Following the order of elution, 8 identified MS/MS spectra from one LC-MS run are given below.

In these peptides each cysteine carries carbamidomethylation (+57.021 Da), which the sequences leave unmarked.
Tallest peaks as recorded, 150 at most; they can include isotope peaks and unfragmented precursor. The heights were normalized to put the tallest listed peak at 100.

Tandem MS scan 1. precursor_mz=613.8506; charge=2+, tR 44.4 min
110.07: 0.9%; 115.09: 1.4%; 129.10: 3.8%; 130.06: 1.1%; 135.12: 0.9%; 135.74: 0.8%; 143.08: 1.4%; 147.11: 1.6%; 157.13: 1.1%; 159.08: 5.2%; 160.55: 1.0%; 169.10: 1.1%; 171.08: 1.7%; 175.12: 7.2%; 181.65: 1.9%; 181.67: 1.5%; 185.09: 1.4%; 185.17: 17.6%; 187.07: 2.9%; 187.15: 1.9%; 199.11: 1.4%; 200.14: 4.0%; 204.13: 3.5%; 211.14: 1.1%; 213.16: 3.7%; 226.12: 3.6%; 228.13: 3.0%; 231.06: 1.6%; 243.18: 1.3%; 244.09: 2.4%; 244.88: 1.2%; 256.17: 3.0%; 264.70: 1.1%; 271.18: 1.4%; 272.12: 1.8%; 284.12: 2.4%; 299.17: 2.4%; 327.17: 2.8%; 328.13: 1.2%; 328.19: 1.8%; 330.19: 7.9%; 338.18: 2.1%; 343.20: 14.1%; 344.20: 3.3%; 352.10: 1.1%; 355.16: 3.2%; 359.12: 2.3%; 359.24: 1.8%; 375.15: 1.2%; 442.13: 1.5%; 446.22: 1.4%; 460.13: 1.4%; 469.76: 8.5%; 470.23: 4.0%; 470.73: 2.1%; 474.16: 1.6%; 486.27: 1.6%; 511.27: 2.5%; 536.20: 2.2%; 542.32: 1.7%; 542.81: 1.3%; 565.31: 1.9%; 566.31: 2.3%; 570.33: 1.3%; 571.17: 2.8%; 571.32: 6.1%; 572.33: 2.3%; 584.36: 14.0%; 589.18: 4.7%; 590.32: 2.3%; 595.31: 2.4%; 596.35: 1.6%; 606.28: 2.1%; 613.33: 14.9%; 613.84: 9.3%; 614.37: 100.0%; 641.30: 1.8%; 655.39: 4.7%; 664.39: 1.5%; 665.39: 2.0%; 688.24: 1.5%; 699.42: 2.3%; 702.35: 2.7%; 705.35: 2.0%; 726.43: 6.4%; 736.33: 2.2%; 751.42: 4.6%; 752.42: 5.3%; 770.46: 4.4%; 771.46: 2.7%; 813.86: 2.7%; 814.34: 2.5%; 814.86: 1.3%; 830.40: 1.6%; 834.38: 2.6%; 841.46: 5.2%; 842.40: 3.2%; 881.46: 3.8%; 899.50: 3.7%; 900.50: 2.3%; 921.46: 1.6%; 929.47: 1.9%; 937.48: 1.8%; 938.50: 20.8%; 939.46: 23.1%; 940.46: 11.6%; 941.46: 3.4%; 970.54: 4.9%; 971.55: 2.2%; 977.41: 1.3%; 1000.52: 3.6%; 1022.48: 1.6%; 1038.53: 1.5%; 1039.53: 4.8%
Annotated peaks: 175.12 y1 +R | 359.24 y3 +IA | 571.32 y5 +PD | 699.42 y6 +K | 770.46 y7 +A | 899.50 y8 +E | 970.54 y9 +A | 542.32 y10²⁺ +L | 143.08 b2 +AA | 256.17 b3 +L | 328.19 b7²⁺ | 752.42 b8 +P | 115.09 a2 | 771.46 y7 iso1 | 971.55 y9 iso1
Potential peptides:
#1 AALAEAKPDIAR picked at isotope +1 (0.90)
Cleavages seen: 9 of 11
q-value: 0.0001

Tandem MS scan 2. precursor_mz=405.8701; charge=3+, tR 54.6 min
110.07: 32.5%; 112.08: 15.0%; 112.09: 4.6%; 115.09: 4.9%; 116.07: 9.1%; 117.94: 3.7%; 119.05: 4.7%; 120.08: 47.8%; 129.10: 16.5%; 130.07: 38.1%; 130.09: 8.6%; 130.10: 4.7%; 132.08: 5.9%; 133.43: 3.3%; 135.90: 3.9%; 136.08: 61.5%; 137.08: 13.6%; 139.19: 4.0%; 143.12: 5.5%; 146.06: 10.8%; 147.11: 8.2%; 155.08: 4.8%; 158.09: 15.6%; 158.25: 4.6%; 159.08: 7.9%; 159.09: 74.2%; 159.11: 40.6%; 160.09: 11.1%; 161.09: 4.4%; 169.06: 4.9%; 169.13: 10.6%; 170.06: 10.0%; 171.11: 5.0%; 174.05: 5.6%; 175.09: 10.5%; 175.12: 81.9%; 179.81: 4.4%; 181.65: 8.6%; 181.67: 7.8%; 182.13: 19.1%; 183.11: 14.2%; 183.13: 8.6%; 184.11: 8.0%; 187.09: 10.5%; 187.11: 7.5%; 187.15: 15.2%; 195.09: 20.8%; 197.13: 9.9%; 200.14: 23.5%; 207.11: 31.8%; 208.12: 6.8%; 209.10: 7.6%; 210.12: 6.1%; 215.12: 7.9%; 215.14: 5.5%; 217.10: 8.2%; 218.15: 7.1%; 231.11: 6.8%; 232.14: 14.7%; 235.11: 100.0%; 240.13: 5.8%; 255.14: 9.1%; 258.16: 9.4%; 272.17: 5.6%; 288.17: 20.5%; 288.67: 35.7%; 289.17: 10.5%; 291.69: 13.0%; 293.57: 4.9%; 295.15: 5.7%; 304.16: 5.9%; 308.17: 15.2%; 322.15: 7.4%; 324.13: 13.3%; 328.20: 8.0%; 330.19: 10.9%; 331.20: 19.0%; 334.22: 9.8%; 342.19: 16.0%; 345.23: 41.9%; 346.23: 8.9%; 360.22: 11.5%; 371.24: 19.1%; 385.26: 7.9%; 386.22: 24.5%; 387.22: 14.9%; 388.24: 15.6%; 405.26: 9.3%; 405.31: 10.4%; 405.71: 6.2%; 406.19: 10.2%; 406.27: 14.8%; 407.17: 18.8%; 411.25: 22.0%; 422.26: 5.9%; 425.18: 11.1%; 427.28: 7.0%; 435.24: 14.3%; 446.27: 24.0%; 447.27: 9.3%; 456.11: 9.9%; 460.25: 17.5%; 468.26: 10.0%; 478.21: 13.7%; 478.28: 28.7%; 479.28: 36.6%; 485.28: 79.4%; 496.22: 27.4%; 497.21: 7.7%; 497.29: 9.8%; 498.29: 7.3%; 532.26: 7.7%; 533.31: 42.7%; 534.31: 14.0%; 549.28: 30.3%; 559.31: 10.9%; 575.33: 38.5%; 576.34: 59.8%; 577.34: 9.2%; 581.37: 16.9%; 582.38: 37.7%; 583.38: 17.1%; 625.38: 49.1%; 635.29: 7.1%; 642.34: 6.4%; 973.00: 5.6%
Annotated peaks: 175.12 y1 +R | 232.14 y2 +G | 345.23 y3 +L | 446.27 y4 +T | 533.31 y5 +S | 195.09 b2 +HG | 324.13 b3 +E | 425.18 b4 +T | 496.22 b5 +A | 158.09 y1-NH3 | 215.12 y2-NH3 | 328.20 y3-NH3 | 478.21 b5-H2O | 110.07 immonium H | 112.09 immonium R-NH3 | 159.09 immonium W | 160.09 immonium W iso1 | 346.23 y3 iso1 | 534.31 y5 iso1
Potential peptides:
#1 HGETAWSTLGR picked at isotope +1 (0.99)
Cleavages seen: 9 of 10
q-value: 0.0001

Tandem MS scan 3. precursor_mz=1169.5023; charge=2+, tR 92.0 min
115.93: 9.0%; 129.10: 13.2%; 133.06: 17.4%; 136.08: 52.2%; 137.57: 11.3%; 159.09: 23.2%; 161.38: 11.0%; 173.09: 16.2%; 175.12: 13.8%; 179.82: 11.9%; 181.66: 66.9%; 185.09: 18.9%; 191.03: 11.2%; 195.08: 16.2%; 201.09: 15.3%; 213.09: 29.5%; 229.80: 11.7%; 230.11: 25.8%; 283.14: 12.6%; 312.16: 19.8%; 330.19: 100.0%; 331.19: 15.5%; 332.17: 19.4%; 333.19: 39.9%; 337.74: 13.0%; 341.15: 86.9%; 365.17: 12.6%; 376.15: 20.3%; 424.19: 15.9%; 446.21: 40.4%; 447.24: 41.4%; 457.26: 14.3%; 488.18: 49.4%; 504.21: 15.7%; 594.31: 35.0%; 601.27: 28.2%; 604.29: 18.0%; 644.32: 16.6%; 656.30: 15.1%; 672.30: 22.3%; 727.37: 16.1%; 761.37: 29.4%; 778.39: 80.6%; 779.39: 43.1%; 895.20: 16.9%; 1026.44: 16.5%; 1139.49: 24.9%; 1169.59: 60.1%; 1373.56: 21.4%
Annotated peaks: 333.19 y2 +WK | 447.24 y3 +N | 594.31 y4 +F | 778.39 y6 +PS | 1139.49 y9 +NCS | 201.09 b2 +AE | 129.10 y1-H2O | 761.37 y6-NH3 | 173.09 a2 | 332.17 internal M[+15.9949]LA | 341.15 internal PDQ | 376.15 internal YPD | 446.21 internal PSFN | 488.18 internal PDQM[+15.9949] | 504.21 internal YPDQ | 601.27 internal PDQM[+15.9949]L | 672.30 internal PDQM[+15.9949]LA | 136.08 immonium Y | 159.09 immonium W | 779.39 y6 iso1
Potential peptides:
#1 AEYPDQM[+15.9949]LAYNCSPSFNWK picked at isotope +1 (0.85)
Cleavages seen: 6 of 18
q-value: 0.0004

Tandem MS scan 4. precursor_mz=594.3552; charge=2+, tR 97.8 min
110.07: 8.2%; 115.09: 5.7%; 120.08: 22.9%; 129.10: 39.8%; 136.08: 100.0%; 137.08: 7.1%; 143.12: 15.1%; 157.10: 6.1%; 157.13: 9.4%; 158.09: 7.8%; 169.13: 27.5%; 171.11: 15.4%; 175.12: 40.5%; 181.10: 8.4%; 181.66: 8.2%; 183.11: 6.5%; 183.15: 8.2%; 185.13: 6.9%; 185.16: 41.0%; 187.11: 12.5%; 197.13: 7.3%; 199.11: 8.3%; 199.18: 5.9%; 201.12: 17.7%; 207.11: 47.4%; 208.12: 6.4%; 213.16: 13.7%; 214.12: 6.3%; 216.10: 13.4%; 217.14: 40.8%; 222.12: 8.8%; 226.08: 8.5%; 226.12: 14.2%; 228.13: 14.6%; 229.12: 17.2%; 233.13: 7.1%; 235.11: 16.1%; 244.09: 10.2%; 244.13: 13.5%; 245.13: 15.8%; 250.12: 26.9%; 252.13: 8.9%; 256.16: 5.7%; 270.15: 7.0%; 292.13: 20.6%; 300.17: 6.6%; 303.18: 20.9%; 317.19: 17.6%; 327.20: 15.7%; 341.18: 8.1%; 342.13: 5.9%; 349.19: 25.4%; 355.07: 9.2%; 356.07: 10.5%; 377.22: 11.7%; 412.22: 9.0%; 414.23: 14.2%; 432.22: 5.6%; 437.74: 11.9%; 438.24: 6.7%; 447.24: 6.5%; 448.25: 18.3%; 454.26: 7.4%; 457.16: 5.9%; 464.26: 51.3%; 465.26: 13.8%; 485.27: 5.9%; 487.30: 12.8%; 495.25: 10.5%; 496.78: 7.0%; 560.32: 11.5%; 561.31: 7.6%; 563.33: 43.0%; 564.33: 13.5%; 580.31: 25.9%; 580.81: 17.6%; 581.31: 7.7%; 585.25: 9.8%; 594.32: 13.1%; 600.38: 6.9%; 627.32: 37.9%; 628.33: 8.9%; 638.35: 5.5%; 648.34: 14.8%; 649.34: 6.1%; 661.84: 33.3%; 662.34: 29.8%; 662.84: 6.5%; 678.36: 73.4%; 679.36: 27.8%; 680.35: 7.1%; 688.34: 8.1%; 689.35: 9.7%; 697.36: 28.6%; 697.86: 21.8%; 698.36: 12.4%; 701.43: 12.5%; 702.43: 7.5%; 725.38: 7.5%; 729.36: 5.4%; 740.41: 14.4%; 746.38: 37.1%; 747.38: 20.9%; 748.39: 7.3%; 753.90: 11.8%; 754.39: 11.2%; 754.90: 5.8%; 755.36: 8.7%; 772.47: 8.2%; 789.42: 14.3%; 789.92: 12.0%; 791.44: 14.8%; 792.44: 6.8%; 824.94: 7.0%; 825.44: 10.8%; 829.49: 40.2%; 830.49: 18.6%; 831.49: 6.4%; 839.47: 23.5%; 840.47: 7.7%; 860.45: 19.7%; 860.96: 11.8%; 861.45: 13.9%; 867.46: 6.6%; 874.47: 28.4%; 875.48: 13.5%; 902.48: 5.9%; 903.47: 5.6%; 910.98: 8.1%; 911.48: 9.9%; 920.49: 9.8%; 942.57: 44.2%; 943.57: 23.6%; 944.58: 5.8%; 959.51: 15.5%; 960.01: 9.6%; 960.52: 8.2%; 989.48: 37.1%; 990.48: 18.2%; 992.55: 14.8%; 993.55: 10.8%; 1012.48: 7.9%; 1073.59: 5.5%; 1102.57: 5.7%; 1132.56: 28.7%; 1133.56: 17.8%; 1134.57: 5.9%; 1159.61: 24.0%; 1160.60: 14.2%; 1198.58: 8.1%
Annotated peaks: 175.12 y1 +R | 487.30 y4 +AQL | 600.38 y5 +I | 701.43 y6 +T | 772.47 y7 +A | 829.49 y8 +G | 942.57 y9 +L | 245.13 b2 +IM | 158.09 y1-NH3 | 217.14 a2 | 702.43 y6 iso1 | 830.49 y8 iso1 | 831.49 y8 iso2 | 943.57 y9 iso1 | 944.58 y9 iso2
Potential peptides:
#1 IMLGATIAQLR picked at isotope +1 (0.90)
Cleavages seen: 7 of 10
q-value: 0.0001

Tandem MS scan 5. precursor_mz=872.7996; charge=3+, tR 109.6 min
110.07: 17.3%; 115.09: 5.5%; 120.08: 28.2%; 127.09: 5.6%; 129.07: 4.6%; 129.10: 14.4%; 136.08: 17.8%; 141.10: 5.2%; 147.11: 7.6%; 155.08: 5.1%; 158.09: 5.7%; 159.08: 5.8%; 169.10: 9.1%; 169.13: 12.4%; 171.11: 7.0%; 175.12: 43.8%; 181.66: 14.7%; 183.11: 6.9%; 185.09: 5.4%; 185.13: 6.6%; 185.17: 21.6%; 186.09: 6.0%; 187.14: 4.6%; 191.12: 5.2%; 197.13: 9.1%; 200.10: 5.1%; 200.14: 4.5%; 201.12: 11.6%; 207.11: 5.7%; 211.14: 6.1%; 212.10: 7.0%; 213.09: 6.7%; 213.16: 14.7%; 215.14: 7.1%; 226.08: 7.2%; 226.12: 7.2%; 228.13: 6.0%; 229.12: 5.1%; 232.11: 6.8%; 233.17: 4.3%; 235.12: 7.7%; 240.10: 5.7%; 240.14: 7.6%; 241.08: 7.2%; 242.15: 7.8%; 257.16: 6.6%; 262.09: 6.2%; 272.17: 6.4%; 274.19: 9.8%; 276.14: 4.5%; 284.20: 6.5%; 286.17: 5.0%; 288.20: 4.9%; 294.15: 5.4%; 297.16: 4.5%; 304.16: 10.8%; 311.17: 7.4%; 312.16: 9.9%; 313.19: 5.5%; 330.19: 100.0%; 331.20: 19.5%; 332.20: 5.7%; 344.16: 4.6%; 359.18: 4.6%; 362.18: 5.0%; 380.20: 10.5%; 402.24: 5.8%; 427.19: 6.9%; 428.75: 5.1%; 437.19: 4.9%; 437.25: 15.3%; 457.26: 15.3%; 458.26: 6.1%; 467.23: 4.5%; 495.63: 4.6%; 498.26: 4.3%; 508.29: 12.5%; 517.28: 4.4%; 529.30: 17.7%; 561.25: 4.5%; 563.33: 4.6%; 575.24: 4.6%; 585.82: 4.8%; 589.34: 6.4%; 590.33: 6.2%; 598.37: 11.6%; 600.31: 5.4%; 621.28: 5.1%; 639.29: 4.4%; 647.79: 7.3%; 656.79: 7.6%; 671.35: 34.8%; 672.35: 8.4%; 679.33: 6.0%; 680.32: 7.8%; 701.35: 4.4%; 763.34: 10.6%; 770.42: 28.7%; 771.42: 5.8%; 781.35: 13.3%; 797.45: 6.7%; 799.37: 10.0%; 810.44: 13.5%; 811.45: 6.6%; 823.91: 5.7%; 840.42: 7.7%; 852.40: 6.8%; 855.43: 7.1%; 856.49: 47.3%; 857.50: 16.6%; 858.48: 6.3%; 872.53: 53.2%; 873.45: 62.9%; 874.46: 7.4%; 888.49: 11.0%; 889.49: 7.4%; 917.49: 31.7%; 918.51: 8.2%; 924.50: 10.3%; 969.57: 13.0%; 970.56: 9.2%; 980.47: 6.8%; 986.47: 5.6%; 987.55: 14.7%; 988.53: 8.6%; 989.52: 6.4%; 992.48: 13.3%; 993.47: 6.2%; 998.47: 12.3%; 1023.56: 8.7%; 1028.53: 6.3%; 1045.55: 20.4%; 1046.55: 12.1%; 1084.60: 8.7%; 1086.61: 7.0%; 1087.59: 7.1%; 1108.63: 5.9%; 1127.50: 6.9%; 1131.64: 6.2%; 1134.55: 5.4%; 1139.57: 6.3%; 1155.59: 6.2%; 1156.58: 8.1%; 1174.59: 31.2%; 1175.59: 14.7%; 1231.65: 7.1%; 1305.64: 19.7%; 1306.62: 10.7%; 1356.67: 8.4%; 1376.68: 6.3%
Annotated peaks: 175.12 y1 +R | 589.34 y5 | 856.49 y8 +PAV | 428.75 y8²⁺ | 969.57 y9 +L | 1084.60 y10 +D | 213.16 b2 +IV | 284.20 b3 +A | 563.33 b6 +AAH | 797.45 b8 +PH | 823.91 b15²⁺ | 158.09 y1-NH3 | 286.17 y5-H2O²⁺ | 185.17 a2 | 110.07 immonium H | 120.08 immonium F | 857.50 y8 iso1
Potential peptides:
#1 IVAAAHPHLQCVSFDLPAVTEIAR picked at isotope +1 (0.90)
Cleavages seen: 9 of 23
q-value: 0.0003

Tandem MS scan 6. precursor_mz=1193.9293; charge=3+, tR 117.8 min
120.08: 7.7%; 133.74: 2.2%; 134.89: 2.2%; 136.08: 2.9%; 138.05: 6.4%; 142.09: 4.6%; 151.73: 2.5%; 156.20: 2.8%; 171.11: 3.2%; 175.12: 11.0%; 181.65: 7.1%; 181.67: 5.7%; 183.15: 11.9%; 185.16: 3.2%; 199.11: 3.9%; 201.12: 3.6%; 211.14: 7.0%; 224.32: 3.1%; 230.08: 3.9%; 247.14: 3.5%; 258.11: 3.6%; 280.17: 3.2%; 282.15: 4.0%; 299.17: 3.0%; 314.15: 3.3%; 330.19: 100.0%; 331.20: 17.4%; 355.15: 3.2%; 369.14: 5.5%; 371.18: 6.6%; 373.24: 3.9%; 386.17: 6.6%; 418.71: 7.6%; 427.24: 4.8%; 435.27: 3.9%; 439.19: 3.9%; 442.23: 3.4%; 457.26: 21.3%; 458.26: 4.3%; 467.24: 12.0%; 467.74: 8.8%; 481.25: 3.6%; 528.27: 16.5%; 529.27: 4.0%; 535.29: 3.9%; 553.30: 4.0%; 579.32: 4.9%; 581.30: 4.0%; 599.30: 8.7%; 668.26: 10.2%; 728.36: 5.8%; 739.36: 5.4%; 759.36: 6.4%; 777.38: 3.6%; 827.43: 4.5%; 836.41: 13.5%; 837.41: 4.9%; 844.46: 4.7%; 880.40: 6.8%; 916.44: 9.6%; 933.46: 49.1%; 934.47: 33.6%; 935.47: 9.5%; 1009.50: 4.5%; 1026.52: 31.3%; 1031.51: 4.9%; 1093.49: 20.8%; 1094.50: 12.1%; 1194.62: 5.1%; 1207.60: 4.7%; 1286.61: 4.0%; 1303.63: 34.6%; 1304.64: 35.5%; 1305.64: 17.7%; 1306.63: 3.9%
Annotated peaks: 175.12 y1 +R | 435.27 y3 +FI | 579.32 y5 +GS | 739.36 y6 +C | 836.41 y7 +P | 418.71 y7²⁺ | 933.46 y8 +P | 467.24 y8²⁺ | 1093.49 y9 +C | 1303.63 y11 +PI | 442.23 b4 | 844.46 b8 | 916.44 y8-NH3 | 1286.61 y11-NH3 | 1009.50 y17-NH3²⁺ | 581.30 b6-NH3 | 728.36 b7-NH3 | 827.43 b8-NH3 | 185.16 a2 | 355.15 internal CPP | 386.17 internal NDGV | 528.27 internal PTTID | 120.08 immonium F | 467.74 y8²⁺ iso1 | 529.27 internal PTTID iso1 | 934.47 y8 iso1 | 935.47 y8 iso2 | 1094.50 y9 iso1 | 1304.64 y11 iso1 | 1305.64 y11 iso2 | 1306.63 y11 iso3
Potential peptides:
#1 VLNDGVFVGSSVAPTTIDIFNEPICPPCGSFIR picked at isotope +1 (0.90)
Cleavages seen: 10 of 32
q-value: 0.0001

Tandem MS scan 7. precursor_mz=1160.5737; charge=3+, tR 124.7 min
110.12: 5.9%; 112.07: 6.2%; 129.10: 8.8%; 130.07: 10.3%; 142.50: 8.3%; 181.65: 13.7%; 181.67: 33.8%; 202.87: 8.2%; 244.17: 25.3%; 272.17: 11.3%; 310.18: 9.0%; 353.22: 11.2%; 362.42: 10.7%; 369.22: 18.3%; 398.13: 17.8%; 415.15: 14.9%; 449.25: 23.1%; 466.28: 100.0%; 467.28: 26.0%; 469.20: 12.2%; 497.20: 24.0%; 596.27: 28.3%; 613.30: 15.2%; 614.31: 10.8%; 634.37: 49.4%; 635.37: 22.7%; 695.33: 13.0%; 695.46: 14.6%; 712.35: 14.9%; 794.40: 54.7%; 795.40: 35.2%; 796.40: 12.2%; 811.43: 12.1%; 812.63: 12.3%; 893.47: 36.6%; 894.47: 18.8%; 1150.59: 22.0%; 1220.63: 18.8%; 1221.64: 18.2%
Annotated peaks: 272.17 y2 +PR | 369.22 y3 +P | 466.28 y4 +P | 634.37 y6 +PA | 794.40 y7 +C | 893.47 y8 +V | 1220.63 y11 +AQQ | 415.15 b4 | 613.30 b6 +VV | 712.35 b7 +V | 811.43 b8 +V | 449.25 y4-NH3 | 398.13 b4-NH3 | 497.20 b5-NH3 | 596.27 b6-NH3 | 695.33 b7-NH3 | 467.28 y4 iso1 | 635.37 y6 iso1 | 795.40 y7 iso1 | 894.47 y8 iso1 | 1221.64 y11 iso1
Potential peptides:
#1 QGNDVVVVVSAMGDTTDDLLDLAQQVCPAPPPR picked at isotope +2 (0.90)
Cleavages seen: 11 of 32
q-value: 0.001

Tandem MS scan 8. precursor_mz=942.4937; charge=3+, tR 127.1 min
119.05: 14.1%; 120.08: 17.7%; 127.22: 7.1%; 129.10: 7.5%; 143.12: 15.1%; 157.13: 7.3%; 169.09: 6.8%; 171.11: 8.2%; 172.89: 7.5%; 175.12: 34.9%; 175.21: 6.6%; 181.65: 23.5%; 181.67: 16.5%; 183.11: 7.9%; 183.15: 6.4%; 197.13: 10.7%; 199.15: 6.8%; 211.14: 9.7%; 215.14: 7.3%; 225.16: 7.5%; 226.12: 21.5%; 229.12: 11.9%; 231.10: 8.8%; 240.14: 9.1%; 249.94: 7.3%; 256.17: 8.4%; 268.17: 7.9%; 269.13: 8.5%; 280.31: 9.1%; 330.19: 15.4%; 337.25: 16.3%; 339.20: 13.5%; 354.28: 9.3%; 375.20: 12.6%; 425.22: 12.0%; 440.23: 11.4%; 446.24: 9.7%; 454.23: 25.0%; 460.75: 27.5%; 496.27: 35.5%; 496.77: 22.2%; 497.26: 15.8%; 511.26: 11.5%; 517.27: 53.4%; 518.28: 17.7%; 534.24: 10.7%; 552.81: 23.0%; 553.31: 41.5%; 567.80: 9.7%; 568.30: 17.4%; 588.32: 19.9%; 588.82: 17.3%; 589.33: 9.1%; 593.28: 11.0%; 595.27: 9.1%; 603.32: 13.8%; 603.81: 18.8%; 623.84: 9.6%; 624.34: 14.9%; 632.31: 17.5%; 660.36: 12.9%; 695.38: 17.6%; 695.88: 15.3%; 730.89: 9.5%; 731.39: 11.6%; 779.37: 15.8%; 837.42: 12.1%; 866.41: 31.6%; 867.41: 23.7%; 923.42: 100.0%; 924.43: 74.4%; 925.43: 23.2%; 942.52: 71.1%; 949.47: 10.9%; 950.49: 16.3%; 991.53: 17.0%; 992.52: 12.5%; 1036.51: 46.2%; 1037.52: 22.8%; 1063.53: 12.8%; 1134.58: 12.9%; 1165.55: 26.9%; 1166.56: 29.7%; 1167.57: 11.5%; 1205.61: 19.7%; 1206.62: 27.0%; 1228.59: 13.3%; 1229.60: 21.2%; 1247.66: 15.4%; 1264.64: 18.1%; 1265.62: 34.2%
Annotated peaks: 175.12 y1 +R | 375.20 y3 +AE | 446.24 y4 +A | 517.27 y5 +A | 632.31 y6 +D | 779.37 y7 +F | 866.41 y8 +S | 923.42 y9 +G | 1036.51 y10 +L | 1165.55 y11 +E | 1264.64 y12 +V | 553.31 b5 | 1063.53 b10 | 1134.58 b11 +A | 1205.61 b12 +A | 1247.66 y25-H2O²⁺ | 256.17 internal LAA | 339.20 internal PQL | 454.23 internal DPQL | 120.08 immonium F | 518.28 y5 iso1 | 867.41 y8 iso1 | 924.43 y9 iso1 | 925.43 y9 iso2 | 1037.52 y10 iso1 | 1166.56 y11 iso1 | 1167.57 y11 iso2 | 1206.62 b12 iso1
Potential peptides:
#1 VDPQLDGPQLAALAAVVELGSFDAAAER picked at isotope +2 (0.99)
Cleavages seen: 15 of 27
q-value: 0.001

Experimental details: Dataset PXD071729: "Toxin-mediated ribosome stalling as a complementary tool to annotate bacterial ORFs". The origin of the sample is Mycobacterium tuberculosis H37Rv. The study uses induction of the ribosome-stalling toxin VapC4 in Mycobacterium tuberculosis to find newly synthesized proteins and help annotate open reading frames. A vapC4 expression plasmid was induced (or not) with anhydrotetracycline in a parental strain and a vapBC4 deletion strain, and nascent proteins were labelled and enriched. Digestion protease: trypsin. Mass spectrometer used: Orbitrap Eclipse.